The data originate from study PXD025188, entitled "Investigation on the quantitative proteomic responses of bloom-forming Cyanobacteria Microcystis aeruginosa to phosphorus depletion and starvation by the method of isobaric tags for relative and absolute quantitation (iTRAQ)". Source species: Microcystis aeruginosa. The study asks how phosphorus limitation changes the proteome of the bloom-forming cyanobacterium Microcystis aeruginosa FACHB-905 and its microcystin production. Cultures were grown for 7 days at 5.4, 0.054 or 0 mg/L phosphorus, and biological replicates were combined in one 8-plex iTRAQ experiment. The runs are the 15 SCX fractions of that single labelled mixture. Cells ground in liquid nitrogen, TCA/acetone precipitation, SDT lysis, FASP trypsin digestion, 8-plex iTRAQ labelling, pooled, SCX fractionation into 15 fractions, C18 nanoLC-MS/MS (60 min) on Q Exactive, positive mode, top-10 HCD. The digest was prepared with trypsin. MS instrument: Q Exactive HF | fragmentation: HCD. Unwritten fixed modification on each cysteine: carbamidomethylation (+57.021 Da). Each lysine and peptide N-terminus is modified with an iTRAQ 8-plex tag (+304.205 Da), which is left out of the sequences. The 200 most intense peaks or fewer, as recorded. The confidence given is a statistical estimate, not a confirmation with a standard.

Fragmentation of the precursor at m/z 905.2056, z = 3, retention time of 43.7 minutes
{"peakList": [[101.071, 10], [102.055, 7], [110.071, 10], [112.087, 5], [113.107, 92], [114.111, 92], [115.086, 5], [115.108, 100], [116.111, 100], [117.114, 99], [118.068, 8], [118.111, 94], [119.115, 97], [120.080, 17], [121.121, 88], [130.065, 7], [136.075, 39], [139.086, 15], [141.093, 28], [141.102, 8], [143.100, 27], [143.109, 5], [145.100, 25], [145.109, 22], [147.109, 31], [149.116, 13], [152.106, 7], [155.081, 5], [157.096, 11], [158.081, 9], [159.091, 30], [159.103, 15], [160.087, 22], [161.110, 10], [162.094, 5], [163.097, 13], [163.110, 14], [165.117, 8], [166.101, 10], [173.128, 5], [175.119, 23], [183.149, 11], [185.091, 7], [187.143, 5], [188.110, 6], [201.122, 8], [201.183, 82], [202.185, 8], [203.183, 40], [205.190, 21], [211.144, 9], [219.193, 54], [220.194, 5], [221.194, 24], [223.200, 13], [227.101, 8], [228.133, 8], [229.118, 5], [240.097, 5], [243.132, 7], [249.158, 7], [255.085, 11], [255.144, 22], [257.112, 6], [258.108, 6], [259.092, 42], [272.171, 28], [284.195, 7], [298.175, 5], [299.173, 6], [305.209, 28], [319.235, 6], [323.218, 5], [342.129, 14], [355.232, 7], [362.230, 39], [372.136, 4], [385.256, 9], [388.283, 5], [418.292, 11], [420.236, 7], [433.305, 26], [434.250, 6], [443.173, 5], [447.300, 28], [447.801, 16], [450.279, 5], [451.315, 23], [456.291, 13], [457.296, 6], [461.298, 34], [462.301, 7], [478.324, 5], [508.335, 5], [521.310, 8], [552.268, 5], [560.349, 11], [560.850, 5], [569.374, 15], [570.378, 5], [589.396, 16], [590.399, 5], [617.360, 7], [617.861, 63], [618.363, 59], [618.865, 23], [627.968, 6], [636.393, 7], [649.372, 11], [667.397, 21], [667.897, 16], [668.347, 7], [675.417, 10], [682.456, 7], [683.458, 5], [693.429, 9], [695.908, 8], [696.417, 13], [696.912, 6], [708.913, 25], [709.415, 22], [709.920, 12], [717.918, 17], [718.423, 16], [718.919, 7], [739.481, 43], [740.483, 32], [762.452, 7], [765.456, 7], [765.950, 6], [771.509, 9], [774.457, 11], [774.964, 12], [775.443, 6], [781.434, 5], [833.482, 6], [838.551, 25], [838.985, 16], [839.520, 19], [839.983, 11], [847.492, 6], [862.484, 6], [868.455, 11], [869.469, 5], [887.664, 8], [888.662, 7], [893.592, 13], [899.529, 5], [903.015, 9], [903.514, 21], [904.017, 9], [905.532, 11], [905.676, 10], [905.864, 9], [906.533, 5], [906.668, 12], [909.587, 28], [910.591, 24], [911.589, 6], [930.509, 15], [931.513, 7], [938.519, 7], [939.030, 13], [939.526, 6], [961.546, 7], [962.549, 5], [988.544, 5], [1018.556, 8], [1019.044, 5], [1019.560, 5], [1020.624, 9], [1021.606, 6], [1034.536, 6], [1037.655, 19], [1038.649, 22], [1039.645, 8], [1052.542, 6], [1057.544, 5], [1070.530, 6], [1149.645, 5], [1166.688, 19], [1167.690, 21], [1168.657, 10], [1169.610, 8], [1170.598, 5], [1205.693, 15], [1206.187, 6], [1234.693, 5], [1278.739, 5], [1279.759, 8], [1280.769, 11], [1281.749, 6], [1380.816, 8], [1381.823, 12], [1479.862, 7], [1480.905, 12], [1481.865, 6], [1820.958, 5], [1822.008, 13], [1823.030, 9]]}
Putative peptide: GVKPEDVTLEQAVGLLALPR [very high, 99%]
Calculated mass: 2712.5999 Da; Share of listed intensity explained: 55%; From protein: DNA topoisomerase 1 (topA, B0JHS3); Protein positions: 701-720; Precursor neutral mass: 2712.595 Da; Residues whose order the peaks leave open: none
Peak annotations:
* 115.11 = reporter
* 116.11 = reporter
* 117.11 = reporter
* 119.12 = reporter
* 118.11 = reporter
* 114.11 = reporter
* 113.11 = reporter
* 121.12 = reporter
* 617.86 = b6++
* 618.36 = b6++ isotope
* 739.48 = y7+
* 362.23 = b1+
* 461.30 = b2+
* 740.48 = y7+ isotope
* 305.21 = intact tag
* 909.59 = y9+
* 447.30 = b3++
* 272.17 = y2+
* 433.31 = a2+
* 838.55 = y8+
* 708.91 = b8-H2O++
* 910.59 = y9+ isotope
* 618.87 = b6++ 2nd isotope
* 175.12 = y1+
* 709.42 = b8-H2O++ isotope
* 255.14 = y2-NH3+
* 667.40 = b7++
* 1167.69 = y19-H2O++
* 1037.66 = y10+
* 1166.69 = y11+
* 717.92 = b8++
* 667.90 = b7++ isotope
* 718.42 = b8++ isotope
* 447.80 = b3++ isotope
* 838.99 = b10++
* 569.37 = y5+
* 342.13 = internal PED
* 456.29 = y4+
* 893.59 = b3+
* 774.96 = b9++ isotope
* 709.92 = b8-H2O++ 2nd isotope
* 1381.82 = y13+ isotope
* 1280.77 = y12+ isotope
* 774.46 = b9++
* 560.35 = b5++
* 101.07 = immonium Q
* 385.26 = y3+
* 903.02 = b11++
* 1020.62 = y10-NH3+
* 1380.82 = y13+
* 228.13 = internal AVG
* 1279.76 = y12+
* 765.46 = b9-H2O++
* 1479.86 = y14+
* 682.46 = y6+
* 462.30 = b2+ isotope
* 355.23 = internal GLLA
* 938.52 = b12++
* 718.92 = b8++ 2nd isotope
* 284.20 = internal GLL
* 102.06 = immonium E
* 911.59 = y9+ 2nd isotope
* 862.48 = y16++
* 457.30 = y4+ isotope
* 1149.65 = y11-NH3+
* 570.38 = y5+ isotope
* 112.09 = immonium R-NH3
* 560.85 = b5++ isotope
* 683.46 = y6+ isotope
* 899.53 = parent-NH3+++